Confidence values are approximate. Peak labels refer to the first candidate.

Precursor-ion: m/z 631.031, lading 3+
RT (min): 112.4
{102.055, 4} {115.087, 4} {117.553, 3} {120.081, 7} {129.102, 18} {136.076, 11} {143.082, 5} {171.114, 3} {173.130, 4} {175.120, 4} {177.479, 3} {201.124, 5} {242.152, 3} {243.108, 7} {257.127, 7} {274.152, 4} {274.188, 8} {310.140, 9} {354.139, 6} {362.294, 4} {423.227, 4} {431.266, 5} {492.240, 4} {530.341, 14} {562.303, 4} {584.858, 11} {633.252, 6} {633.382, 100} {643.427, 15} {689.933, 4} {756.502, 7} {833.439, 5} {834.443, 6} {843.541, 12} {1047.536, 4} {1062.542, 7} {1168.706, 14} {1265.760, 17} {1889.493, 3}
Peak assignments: 175.120 -> y1 +R, 530.341 -> y4 +VK[Carbamidomethyl]A, 643.427 -> y5 +I, 756.502 -> y6 +L, 843.541 -> y7 +S, 1168.706 -> y10 +PDL, 584.858 -> y10^2, 1265.760 -> y11 +P, 633.382 -> y11^2, 689.933 -> y12^2 +L, 143.082 -> b2 +AA, 257.127 -> b3 +N, 115.087 -> a2, 173.130 -> int(LS-CO), 201.124 -> int(LS), 242.152 -> int(GAL), 243.108 -> int(NQ), 310.140 -> int(PPD), 423.227 -> int(LPPD)
Leading candidate: AANQGALPPDLSLIVK[Carbamidomethyl]AR - 75%; alternatively other - 25%
Precursor neutral mass: 1890.071 Da

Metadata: The specimen is from Saccharomyces cerevisiae. Experimental condition: material: mitochondria. The enzyme used for digestion was trypsin. Recorded on Orbitrap Exploris 480.